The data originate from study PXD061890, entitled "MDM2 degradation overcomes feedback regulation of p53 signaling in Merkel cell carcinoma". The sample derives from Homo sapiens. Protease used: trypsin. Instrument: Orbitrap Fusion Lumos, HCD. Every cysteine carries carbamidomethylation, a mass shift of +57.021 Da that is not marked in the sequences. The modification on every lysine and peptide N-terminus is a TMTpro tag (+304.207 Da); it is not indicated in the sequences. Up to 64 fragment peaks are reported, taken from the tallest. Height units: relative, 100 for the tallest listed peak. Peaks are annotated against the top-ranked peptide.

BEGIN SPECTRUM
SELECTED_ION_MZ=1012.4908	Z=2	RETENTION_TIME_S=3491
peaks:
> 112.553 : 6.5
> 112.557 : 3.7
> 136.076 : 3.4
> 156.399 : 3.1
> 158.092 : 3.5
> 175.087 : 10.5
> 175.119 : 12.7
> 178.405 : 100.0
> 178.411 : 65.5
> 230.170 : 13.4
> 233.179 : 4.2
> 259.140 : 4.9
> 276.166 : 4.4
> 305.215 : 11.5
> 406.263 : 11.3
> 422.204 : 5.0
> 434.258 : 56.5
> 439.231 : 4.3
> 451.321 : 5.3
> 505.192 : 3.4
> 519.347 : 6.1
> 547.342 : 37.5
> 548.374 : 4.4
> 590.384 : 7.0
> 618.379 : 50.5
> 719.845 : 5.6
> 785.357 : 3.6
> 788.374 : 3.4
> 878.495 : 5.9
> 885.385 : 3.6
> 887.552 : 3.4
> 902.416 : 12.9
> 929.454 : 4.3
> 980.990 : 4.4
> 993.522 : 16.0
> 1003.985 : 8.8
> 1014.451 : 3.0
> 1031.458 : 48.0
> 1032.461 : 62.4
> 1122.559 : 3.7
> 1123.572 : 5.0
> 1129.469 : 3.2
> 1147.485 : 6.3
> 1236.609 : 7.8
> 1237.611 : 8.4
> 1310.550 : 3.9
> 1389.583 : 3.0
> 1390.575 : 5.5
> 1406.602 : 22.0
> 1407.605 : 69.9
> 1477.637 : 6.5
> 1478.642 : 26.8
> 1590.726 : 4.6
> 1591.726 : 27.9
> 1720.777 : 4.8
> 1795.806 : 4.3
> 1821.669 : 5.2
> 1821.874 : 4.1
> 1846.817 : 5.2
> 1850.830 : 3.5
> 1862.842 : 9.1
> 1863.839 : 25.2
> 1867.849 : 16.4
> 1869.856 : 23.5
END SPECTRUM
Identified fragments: 175.119 y1 +R | 276.166 y2 +T | 439.231 y3 +Y | 788.374 y5 +W(+15.99)F | 902.416 y6 +N | 1031.458 y7 +E | 1406.602 y10 +PYD | 1477.637 y11 +A | 1590.726 y12 +L | 434.258 b1 +E | 547.342 b2 +L | 618.379 b3 +A | 878.495 b5 +PY | 993.522 b6 +D | 1122.559 b7 +E | 1236.609 b8 +N | 158.092 y1-17 | 259.140 y2-17 | 422.204 y3-17 | 885.385 y6-17 | 1129.469 y8-17 | 1389.583 y10-17 | 406.263 a1 | 519.347 a2 | 590.384 a3 | 1003.985 precursor-17^2 | 505.192 internal-PYDE | 136.076 Y immonium | 305.215 intact tag | 1237.611 b8 iso1
Assignment: ELAPYDENW(+15.99)FYTR
How sure: 75%